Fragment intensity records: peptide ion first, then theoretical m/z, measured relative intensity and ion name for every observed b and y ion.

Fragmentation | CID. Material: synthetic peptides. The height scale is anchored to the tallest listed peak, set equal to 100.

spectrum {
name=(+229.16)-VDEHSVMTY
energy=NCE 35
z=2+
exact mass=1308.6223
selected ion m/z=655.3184
Peak m/z & RelativeIntensity & annotation \\
283.129 & 15.62 & y2 \\
329.239 & 4.17 & b1 \\
355.687 & 6.25 & b4(2+) \\
399.203 & 20.84 & b5(2+) \\
414.169 & 8.33 & y3 \\
433.689 & 11.46 & y7(2+) \\
444.266 & 13.54 & b2 \\
448.737 & 52.10 & b6(2+) \\
491.203 & 2.08 & y8(2+) \\
513.238 & 5.21 & y4 \\
514.258 & 58.35 & b7(2+) \\
564.781 & 100.00 & b8(2+) \\
573.308 & 51.03 & b3 \\
600.270 & 5.21 & y5 \\
710.367 & 9.38 & b4 \\
737.329 & 1.04 & y6 \\
797.399 & 9.38 & b5 \\
866.371 & 4.17 & y7 \\
896.468 & 27.08 & b6 \\
981.398 & 6.25 & y8 \\
1027.508 & 8.33 & b7 \\
1128.556 & 1.04 & b8 \\
}

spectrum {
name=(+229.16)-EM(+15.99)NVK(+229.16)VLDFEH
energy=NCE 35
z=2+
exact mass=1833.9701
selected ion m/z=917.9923
Peak m/z & RelativeIntensity & annotation \\
359.213 & 3.00 & b1 \\
432.188 & 8.00 & y3 \\
506.248 & 3.00 & b2 \\
538.812 & 3.00 & b5(2+) \\
547.215 & 5.00 & y4 \\
558.816 & 3.00 & y7(2+) \\
588.347 & 4.00 & b6(2+) \\
620.291 & 2.00 & b3 \\
644.889 & 3.00 & b7(2+) \\
660.299 & 7.00 & y5 \\
665.372 & 7.00 & y9(2+) \\
702.402 & 66.99 & b8(2+) \\
719.360 & 4.00 & b4 \\
738.890 & 1.00 & y10(2+) \\
759.367 & 8.00 & y6 \\
775.936 & 17.00 & b9(2+) \\
840.458 & 100.00 & b10(2+) \\
1076.617 & 6.00 & b5 \\
1116.625 & 6.00 & y7 \\
1175.686 & 6.00 & b6 \\
1215.693 & 1.00 & y8 \\
1288.770 & 6.00 & b7 \\
1329.736 & 2.00 & y9 \\
1403.797 & 10.00 & b8 \\
1476.772 & 3.00 & y10 \\
1550.865 & 2.00 & b9 \\
1679.908 & 6.00 & b10 \\
}

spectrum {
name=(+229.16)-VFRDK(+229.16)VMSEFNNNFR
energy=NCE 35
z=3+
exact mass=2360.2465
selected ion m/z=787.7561
Peak m/z & RelativeIntensity & annotation \\
316.708 & 2.00 & b3(2+) \\
322.187 & 3.00 & y2 \\
329.239 & 6.00 & b1 \\
332.662 & 2.00 & y5(2+) \\
374.221 & 9.00 & b4(2+) \\
436.230 & 3.00 & y3 \\
470.717 & 6.00 & y7(2+) \\
476.307 & 3.00 & b2 \\
514.233 & 2.00 & y8(2+) \\
550.273 & 3.00 & y4 \\
552.850 & 9.00 & b5(2+) \\
579.753 & 5.00 & y9(2+) \\
602.384 & 14.00 & b6(2+) \\
629.288 & 2.00 & y10(2+) \\
632.408 & 8.00 & b3 \\
664.316 & 7.00 & y5 \\
667.905 & 13.00 & b7(2+) \\
711.421 & 8.00 & b8(2+) \\
747.435 & 47.00 & b4 \\
775.942 & 40.99 & b9(2+) \\
807.917 & 100.00 & y11(2+) \\
811.385 & 29.00 & y6 \\
849.476 & 8.00 & b10(2+) \\
865.430 & 21.00 & y12(2+) \\
906.498 & 22.00 & b11(2+) \\
940.427 & 10.00 & y7 \\
943.481 & 7.00 & y13(2+) \\
963.519 & 18.01 & b12(2+) \\
1017.015 & 27.00 & y14(2+) \\
1020.540 & 43.99 & b13(2+) \\
1027.459 & 15.00 & y8 \\
1094.075 & 75.00 & b14(2+) \\
1104.693 & 10.00 & b5 \\
1158.500 & 9.00 & y9 \\
1203.761 & 6.00 & b6 \\
1257.568 & 6.00 & y10 \\
1421.834 & 2.00 & b8 \\
1614.826 & 5.00 & y11 \\
}

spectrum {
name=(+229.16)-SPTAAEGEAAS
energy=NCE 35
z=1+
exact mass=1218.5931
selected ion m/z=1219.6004
Peak m/z & RelativeIntensity & annotation \\
515.303 & 7.00 & b3 \\
563.231 & 3.00 & y6 \\
586.340 & 8.00 & b4 \\
657.377 & 31.01 & b5 \\
786.419 & 48.00 & b6 \\
843.441 & 18.01 & b7 \\
903.405 & 5.00 & y10 \\
972.484 & 75.98 & b8 \\
1043.521 & 77.98 & b9 \\
1114.558 & 100.00 & b10 \\
}

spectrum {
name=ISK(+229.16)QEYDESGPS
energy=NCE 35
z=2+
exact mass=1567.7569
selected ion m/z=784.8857
Peak m/z & RelativeIntensity & annotation \\
260.124 & 15.00 & y3 \\
347.156 & 20.00 & y4 \\
476.199 & 10.00 & y5 \\
489.777 & 5.00 & b6(2+) \\
547.290 & 6.00 & b7(2+) \\
558.381 & 13.00 & b3 \\
591.226 & 13.00 & y6 \\
611.811 & 6.00 & b8(2+) \\
655.327 & 24.00 & b9(2+) \\
683.838 & 49.00 & b10(2+) \\
684.828 & 15.00 & y10(2+) \\
686.440 & 17.00 & b4 \\
728.344 & 8.00 & y11(2+) \\
732.364 & 45.00 & b11(2+) \\
754.289 & 32.01 & y7 \\
815.482 & 28.00 & b5 \\
883.332 & 8.00 & y8 \\
978.546 & 39.99 & b6 \\
1011.390 & 9.00 & y9 \\
1093.573 & 41.99 & b7 \\
1222.615 & 71.00 & b8 \\
1309.647 & 62.99 & b9 \\
1366.669 & 100.00 & b10 \\
1368.648 & 4.00 & y10 \\
}